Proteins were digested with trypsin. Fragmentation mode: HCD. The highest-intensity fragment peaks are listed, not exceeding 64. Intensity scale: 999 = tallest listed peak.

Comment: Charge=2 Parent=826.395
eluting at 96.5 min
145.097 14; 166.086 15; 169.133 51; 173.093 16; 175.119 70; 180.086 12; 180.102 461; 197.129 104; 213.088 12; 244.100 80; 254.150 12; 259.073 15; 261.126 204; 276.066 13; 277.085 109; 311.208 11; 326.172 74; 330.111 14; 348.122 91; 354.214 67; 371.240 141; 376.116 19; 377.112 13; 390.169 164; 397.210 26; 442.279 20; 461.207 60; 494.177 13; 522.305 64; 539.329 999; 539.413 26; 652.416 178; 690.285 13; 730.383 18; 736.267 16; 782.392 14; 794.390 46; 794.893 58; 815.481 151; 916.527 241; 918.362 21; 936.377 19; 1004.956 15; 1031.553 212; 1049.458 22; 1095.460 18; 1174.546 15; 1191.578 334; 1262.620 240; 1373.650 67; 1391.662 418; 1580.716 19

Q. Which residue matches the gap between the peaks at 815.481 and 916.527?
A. The difference is 101.046, which corresponds to threonine (T), residue mass 101.048.

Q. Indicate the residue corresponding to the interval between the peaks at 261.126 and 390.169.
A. The residue matching the gap of 129.043 is glutamate (E), residue mass 129.043.

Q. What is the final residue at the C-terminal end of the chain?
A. R (arginine).

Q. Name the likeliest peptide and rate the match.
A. LM[Oxidation]EAC[Carbamidomethyl]DTYIPAPVR
Est. probability: 99%

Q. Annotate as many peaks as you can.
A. 175.12 -> y1, 371.24 -> y3, 442.28 -> y4, 539.33 -> y5, 652.42 -> y6, 815.48 -> y7, 916.53 -> y8, 1031.55 -> y9, 1191.58 -> y10, 1262.62 -> y11, 1391.66 -> y12, 261.13 -> b2, 390.17 -> b3, 461.21 -> b4, 736.27 -> b6, 354.21 -> y3-NH3, 522.31 -> y5-NH3, 1174.55 -> y10-NH3, 1373.65 -> y12-H2O, 197.13 -> b2-CH4SO, 326.17 -> b3-CH4SO, 397.21 -> b4-CH4SO, 936.38 -> b8-CH4SO, 1049.46 -> b9-CH4SO, 1095.46 -> b9-H2O, 794.39 -> precursor-CH4SO++, 259.07 -> M[Oxidation]E-H2O internal, 276.07 -> C[Carbamidomethyl]D internal, 277.09 -> M[Oxidation]E internal, 330.11 -> M[Oxidation]EA-H2O internal, 348.12 -> M[Oxidation]EA internal, 377.11 -> C[Carbamidomethyl]DT internal, 794.89 -> precursor-CH4SO++ isotope

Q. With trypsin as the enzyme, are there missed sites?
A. There are none.